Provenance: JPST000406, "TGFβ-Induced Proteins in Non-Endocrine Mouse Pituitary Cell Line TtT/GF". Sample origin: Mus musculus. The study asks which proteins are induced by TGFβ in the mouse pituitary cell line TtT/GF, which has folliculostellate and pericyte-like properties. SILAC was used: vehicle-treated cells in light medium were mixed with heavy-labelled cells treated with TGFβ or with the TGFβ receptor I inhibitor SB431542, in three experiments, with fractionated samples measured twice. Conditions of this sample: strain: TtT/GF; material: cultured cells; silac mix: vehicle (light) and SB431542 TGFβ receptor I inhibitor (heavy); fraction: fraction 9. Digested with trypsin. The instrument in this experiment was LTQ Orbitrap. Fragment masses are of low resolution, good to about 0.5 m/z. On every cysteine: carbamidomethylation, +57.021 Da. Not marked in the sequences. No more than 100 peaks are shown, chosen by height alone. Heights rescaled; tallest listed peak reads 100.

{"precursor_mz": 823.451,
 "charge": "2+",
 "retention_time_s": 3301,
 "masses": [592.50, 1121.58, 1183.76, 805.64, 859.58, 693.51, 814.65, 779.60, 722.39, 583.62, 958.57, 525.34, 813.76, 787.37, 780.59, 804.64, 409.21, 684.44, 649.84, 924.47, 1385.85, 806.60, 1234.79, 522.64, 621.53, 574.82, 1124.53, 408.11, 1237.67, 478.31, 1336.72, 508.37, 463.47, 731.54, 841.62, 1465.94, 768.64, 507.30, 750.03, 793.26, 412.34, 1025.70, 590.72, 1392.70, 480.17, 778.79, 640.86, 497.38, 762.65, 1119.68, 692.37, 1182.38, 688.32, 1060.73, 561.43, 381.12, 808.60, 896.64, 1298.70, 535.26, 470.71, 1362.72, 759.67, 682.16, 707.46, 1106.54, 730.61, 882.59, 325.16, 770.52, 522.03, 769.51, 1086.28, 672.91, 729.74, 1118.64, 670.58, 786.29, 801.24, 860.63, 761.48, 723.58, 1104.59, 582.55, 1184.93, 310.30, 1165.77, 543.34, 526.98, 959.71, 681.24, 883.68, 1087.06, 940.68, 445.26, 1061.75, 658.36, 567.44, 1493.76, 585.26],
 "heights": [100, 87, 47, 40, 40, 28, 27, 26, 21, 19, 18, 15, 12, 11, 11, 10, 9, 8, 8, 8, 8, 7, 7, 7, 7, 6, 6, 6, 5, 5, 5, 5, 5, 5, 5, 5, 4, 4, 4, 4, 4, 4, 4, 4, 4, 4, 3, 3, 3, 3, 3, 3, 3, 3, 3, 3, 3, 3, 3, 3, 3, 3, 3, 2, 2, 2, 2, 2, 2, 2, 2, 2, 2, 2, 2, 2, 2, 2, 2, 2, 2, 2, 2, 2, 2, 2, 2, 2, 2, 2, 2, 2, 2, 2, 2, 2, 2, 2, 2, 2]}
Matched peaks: 310.30 [y2 +ER[+6.0201]] | 409.21 [y3 +V] | 621.53 [y5 +VL] | 722.39 [y6 +T] | 859.58 [y7 +H] | 958.57 [y8 +V] | 1183.76 [y10 +PQ] | 592.50 [y10++] | 1298.70 [y11 +D] | 1385.85 [y12 +S] | 693.51 [y12++] | 688.32 [b6] | 787.37 [b7 +V] | 924.47 [b8 +H] | 1025.70 [b9 +T] | 1124.53 [b10 +V] | 1237.67 [b11 +L] | 1336.72 [b12 +V] | 1465.94 [b13 +E] | 841.62 [y7-H2O] | 1165.77 [y10-H2O] | 583.62 [y10-H2O++] | 684.44 [y12-H2O++] | 445.26 [b4-H2O] | 770.52 [b7-NH3] | 1106.54 [b10-H2O] | 814.65 [precursor-H2O++] | 723.58 [y6 isotope] | 860.63 [y7 isotope] | 959.71 [y8 isotope] | 1184.93 [y10 isotope]
Matches:
1. FLSDPQVHTVLVER[+6.0201] [confident, 99%]
Backbone bonds with an ion: 11 of 13
Observed mass: 1644.887 Da